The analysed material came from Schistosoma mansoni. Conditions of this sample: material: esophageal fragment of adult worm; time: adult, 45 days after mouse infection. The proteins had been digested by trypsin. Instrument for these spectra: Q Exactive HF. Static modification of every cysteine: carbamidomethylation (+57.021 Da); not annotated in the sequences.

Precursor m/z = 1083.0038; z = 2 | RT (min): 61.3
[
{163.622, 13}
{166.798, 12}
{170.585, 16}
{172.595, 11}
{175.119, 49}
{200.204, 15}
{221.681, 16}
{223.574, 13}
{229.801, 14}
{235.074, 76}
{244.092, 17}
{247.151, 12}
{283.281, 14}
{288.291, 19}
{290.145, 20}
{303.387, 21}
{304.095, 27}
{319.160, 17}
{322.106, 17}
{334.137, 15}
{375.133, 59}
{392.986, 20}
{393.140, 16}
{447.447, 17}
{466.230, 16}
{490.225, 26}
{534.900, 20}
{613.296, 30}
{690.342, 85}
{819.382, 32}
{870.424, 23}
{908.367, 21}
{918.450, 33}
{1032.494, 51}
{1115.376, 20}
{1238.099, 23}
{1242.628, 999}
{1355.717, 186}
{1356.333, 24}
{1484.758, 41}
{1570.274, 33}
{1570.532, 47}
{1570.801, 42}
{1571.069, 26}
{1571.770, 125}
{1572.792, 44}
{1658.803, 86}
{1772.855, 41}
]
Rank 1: SM[Oxidation]SANSSELPINVESLAEDR
Probability correct: 0.99
PTMs: oxidation on M2
Elemental formula: C87H145N25O37S
Calculated monoisotopic mass: 2163.9954 Da
Neutral mass: 2163.993 Da
Labelled peaks:
175.119 y1
235.074 b2
290.145 y2
304.095 b3-18
322.106 b3
375.133 b4-18
393.140 b4
490.225 y4
690.342 y6
819.382 y7
918.450 y8
1032.494 y9
1242.628 y11
1355.717 y12
1484.758 y13
1772.855 y16